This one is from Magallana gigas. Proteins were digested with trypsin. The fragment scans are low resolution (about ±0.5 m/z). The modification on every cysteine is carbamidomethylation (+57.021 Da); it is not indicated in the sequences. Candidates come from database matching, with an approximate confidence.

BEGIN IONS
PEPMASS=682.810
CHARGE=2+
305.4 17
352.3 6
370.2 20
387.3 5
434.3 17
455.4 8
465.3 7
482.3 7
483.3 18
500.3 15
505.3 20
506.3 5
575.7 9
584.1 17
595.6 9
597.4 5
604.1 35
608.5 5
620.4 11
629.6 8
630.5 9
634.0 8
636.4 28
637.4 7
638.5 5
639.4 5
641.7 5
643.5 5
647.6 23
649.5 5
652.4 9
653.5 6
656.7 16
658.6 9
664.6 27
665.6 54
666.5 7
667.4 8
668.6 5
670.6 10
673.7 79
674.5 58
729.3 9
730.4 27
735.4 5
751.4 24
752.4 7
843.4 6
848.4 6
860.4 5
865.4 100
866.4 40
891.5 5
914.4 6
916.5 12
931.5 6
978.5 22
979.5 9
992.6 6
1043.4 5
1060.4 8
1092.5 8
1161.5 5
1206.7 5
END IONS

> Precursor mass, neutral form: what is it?
(m/z − 1.00728) × 2 = 1363.605 Da.

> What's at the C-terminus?
K, lysine.

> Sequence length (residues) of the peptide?
The peptide is 14 residues long.

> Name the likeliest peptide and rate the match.
ASGGNINDMAETGK
Confidence: 0.99

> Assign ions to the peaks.
305.4 y3
370.2 b5-NH3
387.3 b5
434.3 y4
482.3 b6-H2O
483.3 b6-NH3
500.3 b6
505.3 y5
506.3 y5 M+1
575.7 y11++
597.4 b7-NH3
604.1 y12++
636.4 y6
637.4 y6 M+1
647.6 y13++
673.7 prec-H2O++
729.3 b8
751.4 y7
752.4 y7 M+1
843.4 b9-NH3
848.4 y8-NH3
860.4 b9
865.4 y8
866.4 y8 M+1
914.4 b10-NH3
931.5 b10
978.5 y9
979.5 y9 M+1
1043.4 b11-NH3
1060.4 b11
1092.5 y10
1161.5 b12
1206.7 y12

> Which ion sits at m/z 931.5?
The signal at m/z 931.5 is annotated b10: the first 10 residues (ASGGNINDMA), charge 1+.